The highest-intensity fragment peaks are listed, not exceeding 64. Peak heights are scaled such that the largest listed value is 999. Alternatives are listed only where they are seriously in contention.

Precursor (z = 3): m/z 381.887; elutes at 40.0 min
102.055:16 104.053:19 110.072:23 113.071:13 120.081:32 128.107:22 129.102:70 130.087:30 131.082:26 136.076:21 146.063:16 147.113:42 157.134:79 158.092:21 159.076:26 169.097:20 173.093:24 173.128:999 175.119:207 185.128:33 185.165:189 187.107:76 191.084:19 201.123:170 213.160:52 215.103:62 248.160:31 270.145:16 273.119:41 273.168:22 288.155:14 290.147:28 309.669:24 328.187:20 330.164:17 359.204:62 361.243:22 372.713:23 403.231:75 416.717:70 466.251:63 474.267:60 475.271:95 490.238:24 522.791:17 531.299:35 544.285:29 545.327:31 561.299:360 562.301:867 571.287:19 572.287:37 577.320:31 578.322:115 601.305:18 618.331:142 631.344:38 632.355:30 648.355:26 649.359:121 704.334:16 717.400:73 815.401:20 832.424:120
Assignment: VLVDVSNNRK 99%
Modifications: none
Formula: C48H86N16O16
Monoisotopic mass: 1142.6408 Da
Cleavages seen: 7 of 9
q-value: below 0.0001
Protein: Metalloreductase STEAP4 (Steap4, Q923B6)
Location: 100-109
Order not fixed by the main ion series: N7-R9
Peak annotations: 129.102 y1-H2O; 130.087 y1-NH3; 147.113 y1; 185.165 a2; 213.160 b2; 309.669 y5++; 359.204 y6++; 416.717 y7++; 466.251 y8++; 522.791 y9++; 531.299 y4; 601.305 y5-NH3; 618.331 y5; 717.400 y6; 815.401 y7-NH3; 832.424 y7

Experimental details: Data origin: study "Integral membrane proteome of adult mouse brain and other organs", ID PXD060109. Sample species: Mus musculus. The sample: genotype: wild type; material: skeletal muscle; extract: integral membrane fraction (carbonate-extracted); time: adult. Digestion: trypsin.